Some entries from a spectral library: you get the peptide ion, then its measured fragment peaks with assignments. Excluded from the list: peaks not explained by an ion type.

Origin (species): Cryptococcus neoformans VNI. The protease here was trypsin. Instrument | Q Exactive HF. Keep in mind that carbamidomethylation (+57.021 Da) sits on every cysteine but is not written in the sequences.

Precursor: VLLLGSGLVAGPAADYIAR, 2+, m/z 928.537
70.066 19 immonium P
72.081 13 immonium V
86.097 66 immonium L/I
175.119 18 y(1)
185.165 15 a(2)
187.071 20 internal AD
213.159 60 b(2)
246.156 23 y(2)
326.243 100 b(3)
340.259 8 internal LLL
411.332 13 a(4)
439.327 17 b(4)
496.349 17 b(5)
522.302 11 y(4)
555.387 8 a(6)
565.369 11 b(6)-H2O
583.379 8 b(6)
622.392 16 b(7)-H2O
640.400 28 b(7)
735.474 14 b(8)-H2O
753.485 32 b(8)
852.554 15 b(9)
876.455 17 y(8)
933.472 21 y(9)
1004.513 13 y(10)
Certainty: 99%

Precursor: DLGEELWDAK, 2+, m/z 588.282
84.081 1 immonium K-NH3
86.097 24 immonium L/I
88.040 4 a(1)
102.055 3 immonium E
129.102 5 y(1)-H2O
130.086 1 y(1)-NH3
143.118 2 internal LG-CO
147.113 5 y(1)
159.076 2 internal GE-CO
171.113 2 internal LG
187.071 7 internal GE
200.139 1 y(2)-H2O
201.123 100 a(2)
215.139 4 internal EL-CO
218.150 8 y(2)
229.118 27 b(2)
243.133 2 internal EL
268.129 1 b(3)-H2O
286.140 7 b(3)
316.113 3 internal GEE
333.176 7 y(3)
387.186 1 a(4)
415.179 2 b(4)
429.196 2 internal LGEE
519.255 7 y(4)
632.339 5 y(5)
761.381 5 y(6)
947.445 4 y(8)
Certainty: 99%